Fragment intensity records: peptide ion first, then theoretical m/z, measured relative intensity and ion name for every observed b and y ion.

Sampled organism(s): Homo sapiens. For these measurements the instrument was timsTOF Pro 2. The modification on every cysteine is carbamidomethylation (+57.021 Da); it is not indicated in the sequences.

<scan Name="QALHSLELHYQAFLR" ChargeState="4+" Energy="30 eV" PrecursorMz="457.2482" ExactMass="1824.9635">
<mz_array>288.203 435.271 506.309 634.367 650.362 688.870 779.405 797.430 892.489 934.489 1047.573</mz_array>
<intensity_array>396 322 337 375 343 999 41 370 163 260 290</intensity_array>
<annotation>"y2" "y3" "y4" "y5" "b6" "y11++" "b7" "y6" "b8" "y7" "y8"</annotation>
</scan>

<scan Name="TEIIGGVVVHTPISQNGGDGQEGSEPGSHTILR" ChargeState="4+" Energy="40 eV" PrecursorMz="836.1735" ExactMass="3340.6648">
<mz_array>344.182 502.335 505.275 577.302 734.363 783.447 823.449 880.500 1005.573 1009.543 1467.719</mz_array>
<intensity_array>709 580 776 810 878 904 999 668 554 344 398</intensity_array>
<annotation>"b3" "y4" "y9++" "y11++" "y14++" "y7" "b16++" "y8" "b10" "y9" "y14"</annotation>
</scan>

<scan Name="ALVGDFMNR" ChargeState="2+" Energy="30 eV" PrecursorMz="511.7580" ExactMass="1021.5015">
<mz_array>456.245 567.271 682.298 739.319 838.388</mz_array>
<intensity_array>825 668 999 570 765</intensity_array>
<annotation>"b5" "y4" "y5" "y6" "y7"</annotation>
</scan>

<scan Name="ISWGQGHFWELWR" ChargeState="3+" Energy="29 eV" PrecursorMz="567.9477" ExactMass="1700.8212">
<mz_array>474.282 537.269 603.325 629.809 658.320 751.360 789.404 794.876 936.473</mz_array>
<intensity_array>597 681 869 999 753 681 396 954 448</intensity_array>
<annotation>"y3" "y7++" "y4" "y9++" "y10++" "y11++" "y5" "y12++" "y6"</annotation>
</scan>

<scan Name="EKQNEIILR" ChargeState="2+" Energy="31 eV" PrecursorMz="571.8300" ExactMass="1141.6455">
<mz_array>401.287 514.371 643.414 757.457 885.515</mz_array>
<intensity_array>726 510 484 319 999</intensity_array>
<annotation>"y3" "y4" "y5" "y6" "y7"</annotation>
</scan>

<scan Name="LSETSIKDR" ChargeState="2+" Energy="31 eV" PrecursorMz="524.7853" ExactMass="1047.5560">
<mz_array>418.241 518.246 531.325 618.357 719.405 848.447 874.452 935.479</mz_array>
<intensity_array>316 255 264 524 999 190 204 379</intensity_array>
<annotation>"y3" "b5" "y4" "y5" "y6" "y7" "b8" "y8"</annotation>
</scan>

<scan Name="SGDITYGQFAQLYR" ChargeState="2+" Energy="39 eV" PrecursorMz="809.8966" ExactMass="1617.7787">
<mz_array>260.088 338.182 373.172 451.266 474.219 579.325 637.283 650.362 694.304 797.430 822.363 925.489 982.510 1040.468 1145.574 1168.527 1246.621 1474.733</mz_array>
<intensity_array>467 714 605 510 917 411 195 999 796 601 549 420 350 679 597 432 476 363</intensity_array>
<annotation>"b3" "y2" "b4" "y3" "b5" "y4" "b6" "y5" "b7" "y6" "b8" "y7" "y8" "b10" "y9" "b11" "y10" "y12"</annotation>
</scan>

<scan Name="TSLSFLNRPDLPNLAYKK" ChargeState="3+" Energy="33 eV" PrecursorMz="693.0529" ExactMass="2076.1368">
<mz_array>302.171 417.248 438.271 473.790 536.271 622.392 714.902 771.444 784.925 833.488 844.978 888.494 945.036 946.572 988.552 1131.579</mz_array>
<intensity_array>298 307 261 844 237 213 422 726 574 513 550 999 565 431 301 322</intensity_array>
<annotation>"b3" "y7++" "y3" "y8++" "b5" "y5" "y12++" "y13++" "b14++" "y7" "y14++" "y15++" "y16++" "y8" "y17++" "b10"</annotation>
</scan>

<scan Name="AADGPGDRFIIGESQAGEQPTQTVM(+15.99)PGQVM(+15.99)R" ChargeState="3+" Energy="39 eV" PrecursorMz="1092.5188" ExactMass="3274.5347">
<mz_array>425.699 688.837 693.836 703.356 752.866 793.384 850.391 950.445 988.962 1000.485 1049.495 1050.507 1053.483 1113.525 1113.569 1213.583 1287.100 1299.633 1364.138 1477.701</mz_array>
<intensity_array>999 778 767 427 422 741 438 865 134 484 355 757 458 675 618 330 963 180 834 679</intensity_array>
<annotation>"y7++" "y12++" "b14++" "y6" "y13++" "b16++" "y7" "b19++" "y18++" "b10" "b21++" "y9" "y19++" "b22++" "b11" "b24++" "b25++" "b13" "b27++" "b29++"</annotation>
</scan>

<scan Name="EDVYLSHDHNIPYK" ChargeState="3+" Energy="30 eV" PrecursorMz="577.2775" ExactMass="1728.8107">
<mz_array>344.145 407.229 555.770 605.760 612.312 634.356 693.844 771.415 800.891 886.442 1110.533</mz_array>
<intensity_array>970 514 642 64 724 911 999 637 695 859 608</intensity_array>
<annotation>"b3" "y3" "y9++" "b10++" "y10++" "y5" "y11++" "y6" "y13++" "y7" "y9"</annotation>
</scan>

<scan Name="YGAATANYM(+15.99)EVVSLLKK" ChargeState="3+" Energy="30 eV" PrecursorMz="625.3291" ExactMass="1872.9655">
<mz_array>221.092 292.129 393.776 464.214 535.251 588.408 649.294 670.368 687.476 705.887 756.411 786.545 791.929 812.357 827.448 855.958 915.587 1062.623 1088.435 1187.504 1225.686</mz_array>
<intensity_array>999 649 858 553 463 519 576 869 412 830 565 835 909 694 966 609 271 333 243 407 62</intensity_array>
<annotation>"b2" "b3" "y7++" "b5" "b6" "y5" "b7" "y11++" "y6" "y12++" "y13++" "y7" "y14++" "b8" "y15++" "y16++" "y8" "y9" "b10" "b11" "y10"</annotation>
</scan>

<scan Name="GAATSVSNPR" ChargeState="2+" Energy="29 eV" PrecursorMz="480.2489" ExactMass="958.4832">
<mz_array>301.151 386.215 473.247 572.315 659.347 760.395 831.432</mz_array>
<intensity_array>999 643 693 588 533 864 545</intensity_array>
<annotation>"b4" "y3" "y4" "y5" "y6" "y7" "y8"</annotation>
</scan>

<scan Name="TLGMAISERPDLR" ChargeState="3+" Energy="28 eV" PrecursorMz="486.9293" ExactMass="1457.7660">
<mz_array>272.160 288.203 436.733 474.238 493.275 500.283 528.779 528.793 594.314 622.824 679.366 872.458</mz_array>
<intensity_array>354 590 420 302 380 166 442 472 999 973 682 280</intensity_array>
<annotation>"b3" "y2" "y7++" "b5" "y8++" "y4" "b10++" "y9++" "y10++" "y11++" "y12++" "y7"</annotation>
</scan>